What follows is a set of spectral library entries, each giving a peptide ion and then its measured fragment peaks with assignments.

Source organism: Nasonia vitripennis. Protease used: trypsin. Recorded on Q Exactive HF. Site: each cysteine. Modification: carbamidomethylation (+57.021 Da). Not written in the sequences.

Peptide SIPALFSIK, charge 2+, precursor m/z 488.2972
70.066		45 [imm. P],
72.081		14,
74.061		1,
84.045		3,
84.081		7 [imm. K-NH3],
86.097		55 [imm. L/I],
87.056		3,
88.040		1,
102.055		2,
104.053		4,
110.071		4,
120.081		13 [imm. F],
128.107		1,
129.102		14 [y(1)-H2O],
130.065		2,
130.087		8 [y(1)-NH3],
136.076		30,
141.102		15 [int PA-CO],
147.112		15 [y(1)],
169.097		19 [int PA],
171.112		1,
173.128		100 [a(2)],
175.119		8,
178.086		1,
201.123		21 [b(2)],
214.967		1,
218.150		1,
223.106		5,
233.163		1,
244.165		2,
251.101		2,
260.197		3 [y(2)],
271.150		15,
282.180		9 [int IPA],
288.203		1,
330.182		1,
331.234		1,
347.228		7 [y(3)],
351.202		2 [b(4)-H2O],
388.238		79 [y(7)(2+)],
401.254		1,
418.994		2,
429.248		4 [int PALF],
464.286		3 [b(5)-H2O],
481.288		3,
494.296		8 [y(4)],
498.271		4,
516.279		6 [int PALFS],
517.289		1,
595.829		3,
596.323		1,
607.382		20 [y(5)],
611.350		1 [b(6)-H2O],
625.364		1,
676.859		1,
677.354		6,
678.419		17 [y(6)],
724.442		1,
733.397		3,
733.908		5,
734.401		3,
757.460		1 [y(7)-H2O],
775.469		34 [y(7)],
811.468		1 [b(8)-H2O]
Estimated probability: 99%

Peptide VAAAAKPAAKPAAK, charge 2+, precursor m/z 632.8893
129.102		64 [y(1)-H2O],
143.117		9 [a(2)],
147.113		7 [y(1)],
171.113		13 [b(2)],
200.140		21 [y(2)-H2O],
212.103		7,
214.761		11,
214.783		8,
218.148		9 [y(2)],
240.134		10 [int PAA],
240.601		6,
242.149		32 [b(3)],
285.155		24 [int AAAA],
313.186		29 [b(4)],
356.228		8 [a(5)],
368.228		8 [y(4)-H2O],
384.224		10 [b(5)],
386.239		26 [y(4)],
512.318		8 [b(6)],
753.464		100 [y(8)],
836.361		30,
843.401		11,
881.557		9 [y(9)],
907.397		11,
952.586		7 [y(10)]
Estimated probability: 99%

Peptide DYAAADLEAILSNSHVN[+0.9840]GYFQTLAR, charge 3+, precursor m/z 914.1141
191.118		10,
199.180		16 [int IL-CO],
201.086		9 [int EA],
213.087		8,
215.139		8 [int TL],
227.176		14 [int IL],
228.135		9,
229.117		9 [int DL],
242.149		33,
242.284		46,
243.132		10 [int LE],
251.103		100 [a(2)],
279.096		82 [b(2)],
288.202		17,
302.507		23,
314.171		10 [int LEA],
329.144		11 [int AAAD],
350.133		92 [b(3)],
421.172		37 [b(4)],
429.196		13 [int ADLE],
442.165		9,
500.231		10,
506.283		17,
720.315		10 [b(7)],
779.433		29,
797.392		11,
797.889		16 [y(14)(2+)],
854.433		17 [y(15)(2+)],
854.922		11,
910.977		11 [y(16)(2+)],
946.482		39 [y(17)(2+)],
955.492		29 [y(8)],
1011.008		10 [y(18)(2+)],
1011.494		14,
1043.997		11,
1053.562		11,
1068.064		13,
1070.525		53 [y(9)],
1099.512		12,
1125.060		36 [y(20)(2+)],
1160.084		17,
1160.577		38 [y(21)(2+)],
1170.582		11,
1196.097		28 [y(22)(2+)],
1231.618		27 [y(23)(2+)],
1306.649		11 [y(11)],
1594.759		15 [y(14)]
Estimated probability: 98%